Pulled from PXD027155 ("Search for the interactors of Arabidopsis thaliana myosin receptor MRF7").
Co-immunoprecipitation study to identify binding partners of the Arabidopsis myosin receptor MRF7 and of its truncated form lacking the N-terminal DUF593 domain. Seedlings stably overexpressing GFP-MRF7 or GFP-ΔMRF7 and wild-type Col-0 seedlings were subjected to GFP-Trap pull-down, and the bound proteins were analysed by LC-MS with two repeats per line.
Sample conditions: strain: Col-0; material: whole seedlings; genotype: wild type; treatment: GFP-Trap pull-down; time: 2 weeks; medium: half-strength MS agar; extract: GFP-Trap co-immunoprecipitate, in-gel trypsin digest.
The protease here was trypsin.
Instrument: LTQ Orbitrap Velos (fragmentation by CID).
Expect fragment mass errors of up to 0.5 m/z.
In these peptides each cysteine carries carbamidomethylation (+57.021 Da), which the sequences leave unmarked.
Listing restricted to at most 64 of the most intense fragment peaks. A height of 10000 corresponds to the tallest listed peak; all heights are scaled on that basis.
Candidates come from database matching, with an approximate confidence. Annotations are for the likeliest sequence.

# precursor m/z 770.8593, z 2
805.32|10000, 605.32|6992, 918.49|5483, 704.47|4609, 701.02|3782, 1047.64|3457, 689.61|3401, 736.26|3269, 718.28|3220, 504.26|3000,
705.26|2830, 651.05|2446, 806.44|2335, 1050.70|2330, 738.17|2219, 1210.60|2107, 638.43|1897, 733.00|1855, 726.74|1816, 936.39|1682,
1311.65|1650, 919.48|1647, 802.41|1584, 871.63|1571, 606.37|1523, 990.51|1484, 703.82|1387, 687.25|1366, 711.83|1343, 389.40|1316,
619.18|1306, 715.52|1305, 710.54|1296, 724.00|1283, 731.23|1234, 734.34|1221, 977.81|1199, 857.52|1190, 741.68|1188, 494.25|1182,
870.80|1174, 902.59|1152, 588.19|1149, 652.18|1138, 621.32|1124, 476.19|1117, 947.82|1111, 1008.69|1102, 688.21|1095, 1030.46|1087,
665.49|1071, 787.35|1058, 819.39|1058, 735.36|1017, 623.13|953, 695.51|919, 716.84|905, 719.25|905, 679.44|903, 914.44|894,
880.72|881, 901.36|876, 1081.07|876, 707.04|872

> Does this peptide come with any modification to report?
Yes (dioxidation on M4).

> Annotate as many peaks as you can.
504.26 [y4], 605.32 [y5 +T], 704.47 [y6 +V], 805.32 [y7 +T], 918.49 [y8 +L], 1047.64 [y9 +E], 1210.60 [y10 +M[Dioxidation]], 1311.65 [y11 +T], 494.25 [b4], 623.13 [b5 +E], 736.26 [b6 +L], 936.39 [b8 +TV], 476.19 [b4-H2O], 718.28 [b6-H2O], 819.39 [b7-H2O], 606.37 [y5 isotope], 806.44 [y7 isotope], 919.48 [y8 isotope]

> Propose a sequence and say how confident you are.
NDTM[Dioxidation]ELTVTDIEK 0.90

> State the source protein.
ATP synthase subunit delta, chloroplastic (ATPD, Q9SSS9), residues 66 to 78.

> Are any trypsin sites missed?
Count: 0.